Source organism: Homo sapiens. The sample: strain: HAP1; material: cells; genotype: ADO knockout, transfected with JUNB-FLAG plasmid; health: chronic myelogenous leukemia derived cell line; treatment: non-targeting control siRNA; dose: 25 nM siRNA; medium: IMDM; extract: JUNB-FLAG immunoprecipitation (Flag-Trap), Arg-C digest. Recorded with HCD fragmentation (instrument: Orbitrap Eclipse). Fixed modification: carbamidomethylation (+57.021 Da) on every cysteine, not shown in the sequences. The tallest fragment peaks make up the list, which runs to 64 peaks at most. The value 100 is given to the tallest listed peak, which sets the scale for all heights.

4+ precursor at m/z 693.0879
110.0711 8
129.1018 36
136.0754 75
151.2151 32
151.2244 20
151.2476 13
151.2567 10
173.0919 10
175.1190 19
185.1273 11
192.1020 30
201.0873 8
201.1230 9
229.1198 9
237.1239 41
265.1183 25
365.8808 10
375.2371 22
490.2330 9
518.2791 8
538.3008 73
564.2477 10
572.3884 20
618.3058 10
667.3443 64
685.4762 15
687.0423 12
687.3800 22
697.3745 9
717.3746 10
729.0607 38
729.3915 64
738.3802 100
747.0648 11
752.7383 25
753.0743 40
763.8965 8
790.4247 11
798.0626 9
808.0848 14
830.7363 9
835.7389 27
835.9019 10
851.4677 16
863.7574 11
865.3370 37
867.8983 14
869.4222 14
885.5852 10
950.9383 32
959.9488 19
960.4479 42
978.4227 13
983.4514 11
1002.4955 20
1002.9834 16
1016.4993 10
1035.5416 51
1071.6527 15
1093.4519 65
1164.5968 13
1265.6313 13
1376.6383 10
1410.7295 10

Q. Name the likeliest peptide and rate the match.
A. YTDATSKYESVMKTEPSIAEYTVR - 0.99

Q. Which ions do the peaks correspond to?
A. 136.0754 = immonium Y; 173.0919 = internal AT; 175.1190 = y1; 185.1273 = internal IA; 201.0873 = internal AE; 201.1230 = internal SI; 237.1239 = a2; 265.1183 = b2; 375.2371 = y3; 490.2330 = internal MKTE; 518.2791 = y9++; 538.3008 = y4; 667.3443 = y5; 697.3745 = y12++; 738.3802 = y6; 835.7389 = y22+++; 851.4677 = y7; 867.8983 = b15++; 869.4222 = y23+++; 950.9383 = b17-H2O++; 959.9488 = b17++; 960.4479 = b17++ isotope; 1016.4993 = b18++; 1035.5416 = y9; 1164.5968 = y10; 1265.6313 = y11

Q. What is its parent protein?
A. DnaJ homolog subfamily C member 3 (DNAJC3, Q13217), residues 284 to 307.

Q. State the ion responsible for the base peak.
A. The peak at m/z 738.3802 comes from y6, that is, the last 6 residues (AEYTVR), charge 1+.